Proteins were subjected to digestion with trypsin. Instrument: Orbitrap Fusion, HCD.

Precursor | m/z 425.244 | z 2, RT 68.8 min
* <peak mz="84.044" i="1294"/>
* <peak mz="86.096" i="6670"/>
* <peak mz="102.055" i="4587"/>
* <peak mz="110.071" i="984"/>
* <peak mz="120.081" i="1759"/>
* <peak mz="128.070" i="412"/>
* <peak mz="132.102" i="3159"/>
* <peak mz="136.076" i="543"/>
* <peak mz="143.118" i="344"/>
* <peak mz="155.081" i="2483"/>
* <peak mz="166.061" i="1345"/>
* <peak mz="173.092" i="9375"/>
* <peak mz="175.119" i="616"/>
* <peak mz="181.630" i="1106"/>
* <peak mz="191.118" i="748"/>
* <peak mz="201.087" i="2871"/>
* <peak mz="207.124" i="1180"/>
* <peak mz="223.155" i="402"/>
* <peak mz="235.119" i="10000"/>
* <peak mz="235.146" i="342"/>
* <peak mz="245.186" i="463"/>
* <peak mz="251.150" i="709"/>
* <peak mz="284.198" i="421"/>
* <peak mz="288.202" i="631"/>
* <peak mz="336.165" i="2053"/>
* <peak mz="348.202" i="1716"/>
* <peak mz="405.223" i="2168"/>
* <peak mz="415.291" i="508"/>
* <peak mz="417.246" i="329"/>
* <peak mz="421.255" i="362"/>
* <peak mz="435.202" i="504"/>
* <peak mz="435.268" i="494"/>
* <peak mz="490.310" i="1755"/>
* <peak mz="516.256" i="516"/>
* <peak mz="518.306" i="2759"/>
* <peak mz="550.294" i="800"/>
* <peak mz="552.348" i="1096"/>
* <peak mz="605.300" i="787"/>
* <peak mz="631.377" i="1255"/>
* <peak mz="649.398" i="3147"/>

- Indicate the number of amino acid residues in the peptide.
  Peptide length = 8 residues.

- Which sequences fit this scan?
  AEPHIGLL
Reliability: 0.98

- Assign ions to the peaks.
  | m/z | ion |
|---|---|
| 235.119 | internal-PH |
| 173.092 | a2 |
| 86.096 | imm. L/I |
| 102.055 | imm. E |
| 132.102 | y1 |
| 649.398 | y6 |
| 201.087 | b2 |
| 518.306 | internal-PHIGL |
| 405.223 | internal-PHIG |
| 348.202 | internal-PHI |
| 84.044 | imm. E-18 |
| 207.124 | internal-PH-28 |
| 552.348 | y5 |
| 110.071 | imm. H |
| 605.300 | b6 |
| 251.150 | internal-HI |
| 415.291 | y4 |
| 435.202 | b4 |
| 245.186 | y2 |
| 284.198 | y3-18 |
| 223.155 | internal-HI-28 |
| 421.255 | internal-HIGL |

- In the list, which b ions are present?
  b2, b4 and b6.